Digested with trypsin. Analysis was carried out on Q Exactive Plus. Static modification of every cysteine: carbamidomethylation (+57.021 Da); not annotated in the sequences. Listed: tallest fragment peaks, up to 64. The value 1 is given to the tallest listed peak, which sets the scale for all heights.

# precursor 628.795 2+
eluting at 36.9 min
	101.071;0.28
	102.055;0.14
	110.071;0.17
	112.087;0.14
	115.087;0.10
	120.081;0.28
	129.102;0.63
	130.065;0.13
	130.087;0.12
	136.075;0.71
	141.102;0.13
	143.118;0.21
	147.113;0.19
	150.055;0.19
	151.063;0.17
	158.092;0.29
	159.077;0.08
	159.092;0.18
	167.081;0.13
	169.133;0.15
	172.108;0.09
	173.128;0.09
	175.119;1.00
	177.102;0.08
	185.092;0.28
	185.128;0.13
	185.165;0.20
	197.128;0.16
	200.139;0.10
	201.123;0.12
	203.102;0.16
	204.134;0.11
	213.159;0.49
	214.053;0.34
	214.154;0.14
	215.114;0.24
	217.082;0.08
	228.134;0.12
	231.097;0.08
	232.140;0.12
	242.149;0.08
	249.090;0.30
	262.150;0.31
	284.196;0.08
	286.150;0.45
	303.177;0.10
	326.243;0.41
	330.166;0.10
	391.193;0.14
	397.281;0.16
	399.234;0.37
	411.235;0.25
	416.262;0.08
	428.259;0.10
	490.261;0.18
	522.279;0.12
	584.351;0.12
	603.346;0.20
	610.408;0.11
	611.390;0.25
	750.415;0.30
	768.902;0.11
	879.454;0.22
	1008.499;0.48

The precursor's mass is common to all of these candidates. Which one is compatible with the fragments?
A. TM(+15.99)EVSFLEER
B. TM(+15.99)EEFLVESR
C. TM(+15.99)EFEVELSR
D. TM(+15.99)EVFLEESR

Candidate B.

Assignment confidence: secure
Peak labels: imm. E = 102.055, imm. R-17 = 112.087, imm. F = 120.081, y1-17 = 158.092, y1 = 175.119, b2-64 = 185.092, b2 = 249.090, y2 = 262.150, y3 = 391.193, y4 = 490.261, y5 = 603.346, y6 = 750.415, y7 = 879.454, y8 = 1008.499